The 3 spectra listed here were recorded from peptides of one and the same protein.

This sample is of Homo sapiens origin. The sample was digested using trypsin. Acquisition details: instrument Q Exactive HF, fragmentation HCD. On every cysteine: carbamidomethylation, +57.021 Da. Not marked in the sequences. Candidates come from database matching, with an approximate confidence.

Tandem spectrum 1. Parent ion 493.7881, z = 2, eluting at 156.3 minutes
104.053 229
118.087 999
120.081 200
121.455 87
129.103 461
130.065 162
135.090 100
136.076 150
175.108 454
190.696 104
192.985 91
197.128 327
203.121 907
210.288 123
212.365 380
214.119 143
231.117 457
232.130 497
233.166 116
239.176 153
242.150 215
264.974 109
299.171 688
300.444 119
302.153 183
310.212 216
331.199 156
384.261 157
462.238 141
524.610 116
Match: GAIIGLMVGGV
Match confidence: confident
Fragment matches: 118.09 is y1, 175.11 is y2, 232.13 is y3, 331.20 is y4, 462.24 is y5, 242.15 is b3, 214.12 is y3-H2O, 302.15 is GLM internal, 104.05 is immonium M

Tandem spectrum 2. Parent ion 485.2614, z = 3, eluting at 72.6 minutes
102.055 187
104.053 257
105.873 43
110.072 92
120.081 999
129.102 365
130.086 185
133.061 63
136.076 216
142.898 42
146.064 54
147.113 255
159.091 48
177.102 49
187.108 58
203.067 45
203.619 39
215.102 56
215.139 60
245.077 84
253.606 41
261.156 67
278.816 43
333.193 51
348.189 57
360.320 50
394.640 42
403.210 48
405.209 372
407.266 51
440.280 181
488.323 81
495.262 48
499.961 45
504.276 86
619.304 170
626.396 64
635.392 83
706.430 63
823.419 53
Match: KLVFFAEDVGSNK
Match confidence: confident
Fragment matches: 147.11 is y1, 261.16 is y2, 348.19 is y3, 405.21 is y4, 504.28 is y5, 619.30 is y6, 488.32 is b4, 635.39 is b5, 706.43 is b6, 129.10 is y1-H2O, 130.09 is y1-NH3, 187.11 is DV-CO internal, 215.10 is DV internal, 245.08 is ED internal, 102.06 is immonium E, 120.08 is immonium F

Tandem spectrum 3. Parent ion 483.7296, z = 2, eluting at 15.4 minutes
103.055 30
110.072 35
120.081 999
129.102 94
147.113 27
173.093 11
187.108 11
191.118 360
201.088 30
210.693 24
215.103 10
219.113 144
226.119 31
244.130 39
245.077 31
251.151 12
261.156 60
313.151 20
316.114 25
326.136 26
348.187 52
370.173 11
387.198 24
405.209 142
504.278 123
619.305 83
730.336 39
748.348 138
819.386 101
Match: FAEDVGSNK
Match confidence: confident
Fragment matches: 147.11 is y1, 261.16 is y2, 348.19 is y3, 405.21 is y4, 504.28 is y5, 619.31 is y6, 748.35 is y7, 819.39 is y8, 219.11 is b2, 129.10 is y1-H2O, 244.13 is y2-NH3, 387.20 is y4-H2O, 730.34 is y7-H2O, 191.12 is a2, 173.09 is AE-CO internal, 187.11 is DV-CO internal, 201.09 is AE internal, 215.10 is DV internal, 245.08 is ED internal, 316.11 is AED internal, 120.08 is immonium F

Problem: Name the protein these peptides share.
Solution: Amyloid-beta precursor protein (APP, P05067).

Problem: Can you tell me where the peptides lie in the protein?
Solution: KLVFFAEDVGSNK (687-699), FAEDVGSNK (691-699), GAIIGLMVGGV (700-710).

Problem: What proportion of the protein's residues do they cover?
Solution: The sequence coverage is 24 of 770 residues, equal to 3%.